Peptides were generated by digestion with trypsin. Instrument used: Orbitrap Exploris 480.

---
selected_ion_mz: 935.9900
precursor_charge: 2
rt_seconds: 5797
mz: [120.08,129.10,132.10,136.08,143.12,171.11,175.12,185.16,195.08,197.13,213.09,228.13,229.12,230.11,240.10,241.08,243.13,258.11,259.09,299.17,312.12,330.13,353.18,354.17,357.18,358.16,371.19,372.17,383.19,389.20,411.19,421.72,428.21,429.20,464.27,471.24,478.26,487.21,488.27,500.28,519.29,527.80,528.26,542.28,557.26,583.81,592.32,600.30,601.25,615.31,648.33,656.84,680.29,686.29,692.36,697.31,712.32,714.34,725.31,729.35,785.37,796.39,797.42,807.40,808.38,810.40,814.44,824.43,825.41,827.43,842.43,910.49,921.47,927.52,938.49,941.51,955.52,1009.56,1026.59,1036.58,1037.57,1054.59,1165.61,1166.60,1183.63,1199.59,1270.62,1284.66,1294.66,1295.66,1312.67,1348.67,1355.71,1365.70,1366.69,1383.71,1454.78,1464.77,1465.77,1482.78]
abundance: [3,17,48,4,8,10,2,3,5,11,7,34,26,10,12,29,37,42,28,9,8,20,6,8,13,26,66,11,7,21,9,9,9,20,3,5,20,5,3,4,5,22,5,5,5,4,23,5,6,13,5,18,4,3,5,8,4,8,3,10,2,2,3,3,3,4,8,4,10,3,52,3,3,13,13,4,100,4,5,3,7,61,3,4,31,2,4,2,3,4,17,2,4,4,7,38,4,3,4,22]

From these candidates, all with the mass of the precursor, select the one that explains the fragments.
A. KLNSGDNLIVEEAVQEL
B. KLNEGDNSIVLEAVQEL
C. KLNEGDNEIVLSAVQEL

Candidate A: KLNSGDNLIVEEAVQEL.

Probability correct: 99%
Peak identities:
mz,ion
132.10,y1
143.12,int. AV-CO
171.11,int. AV
228.13,int. LN
229.12,int. VE
230.11,int. QE-CO
240.10,int. QE-H2O
241.08,int. EE-H2O
243.13,y2-H2O
258.11,int. QE
259.09,int. EE
299.17,int. AVQ
312.12,int. EEA-H2O
330.13,int. EEA
357.18,int. VQE
358.16,int. VEE
371.19,y3-H2O
372.17,y3-NH3
389.20,y3
421.72,b8++
428.21,int. EAVQ
429.20,int. VEEA
471.24,y4-NH3
478.26,b9++
488.27,y4
519.29,b10-NH3++
527.80,b10++
542.28,y5-NH3
583.81,b11-NH3++
592.32,b11++
615.31,b6
648.33,b12-NH3++
656.84,b12++
692.36,b13++
712.32,b7-NH3
729.35,b7
797.42,b15-NH3++
814.44,a8
824.43,b8-H2O
825.41,b8-NH3
842.43,b8
927.52,a9
938.49,b9-NH3
955.52,b9
1026.59,a10
1036.58,b10-H2O
1037.57,b10-NH3
1054.59,b10
1165.61,b11-H2O
1166.60,b11-NH3
1183.63,b11
1294.66,b12-H2O
1295.66,b12-NH3
1312.67,b12
1355.71,a13
1365.70,b13-H2O
1366.69,b13-NH3
1383.71,b13
1454.78,a14
1464.77,b14-H2O
1465.77,b14-H2O M+1
1482.78,b14